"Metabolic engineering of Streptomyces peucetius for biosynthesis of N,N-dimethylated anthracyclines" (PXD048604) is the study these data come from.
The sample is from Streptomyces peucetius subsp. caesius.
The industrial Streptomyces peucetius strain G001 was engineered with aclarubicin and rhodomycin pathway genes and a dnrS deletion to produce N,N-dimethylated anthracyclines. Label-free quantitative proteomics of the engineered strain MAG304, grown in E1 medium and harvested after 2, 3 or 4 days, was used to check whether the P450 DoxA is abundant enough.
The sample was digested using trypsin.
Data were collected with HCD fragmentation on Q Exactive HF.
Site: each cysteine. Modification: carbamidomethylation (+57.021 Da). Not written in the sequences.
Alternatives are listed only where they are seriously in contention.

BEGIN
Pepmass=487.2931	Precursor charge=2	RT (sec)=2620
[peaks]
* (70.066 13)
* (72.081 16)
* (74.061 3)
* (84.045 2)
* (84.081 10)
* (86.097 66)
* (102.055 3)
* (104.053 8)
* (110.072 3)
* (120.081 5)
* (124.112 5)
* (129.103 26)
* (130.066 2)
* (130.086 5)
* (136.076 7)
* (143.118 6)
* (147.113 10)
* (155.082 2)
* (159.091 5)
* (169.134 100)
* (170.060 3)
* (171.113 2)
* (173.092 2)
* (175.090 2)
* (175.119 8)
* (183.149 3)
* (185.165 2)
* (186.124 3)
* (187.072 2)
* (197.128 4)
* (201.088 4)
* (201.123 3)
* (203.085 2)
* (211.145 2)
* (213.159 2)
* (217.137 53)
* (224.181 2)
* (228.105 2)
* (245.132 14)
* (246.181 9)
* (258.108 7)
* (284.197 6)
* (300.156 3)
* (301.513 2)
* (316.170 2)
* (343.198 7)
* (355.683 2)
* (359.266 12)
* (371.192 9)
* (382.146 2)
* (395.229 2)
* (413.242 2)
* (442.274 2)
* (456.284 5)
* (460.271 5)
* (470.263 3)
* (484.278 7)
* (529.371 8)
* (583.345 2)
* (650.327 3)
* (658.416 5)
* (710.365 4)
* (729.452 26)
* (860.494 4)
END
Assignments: 72.081 is immonium V, 84.045 is immonium E-H2O, 84.081 is immonium K-NH3, 86.097 is immonium L/I, 102.055 is immonium E, 104.053 is immonium M, 129.103 is y1-H2O, 130.086 is y1-NH3, 143.118 is internal-GI-CO, 147.113 is y1, 171.113 is internal-GI, 173.092 is internal-AE-CO, 175.090 is internal-MA-CO, 185.165 is internal-LV-CO, 187.072 is internal-EG, 201.088 is internal-AE, 203.085 is internal-MA, 213.159 is internal-LV, 217.137 is a2, 245.132 is b2, 246.181 is y2, 258.108 is internal-AEG, 284.197 is internal-GIL, 300.156 is internal-EGI, 316.170 is b3, 359.266 is y3, 371.192 is internal-AEGI, 413.242 is internal-EGIL, 529.371 is y5, 658.416 is y6, 729.452 is y7, 860.494 is y8
ID: LMAEGILVK
P(correct): 99%
Mods: none
Backbone bonds with an ion: 7 of 8
Stretches of unproven order: G5-I6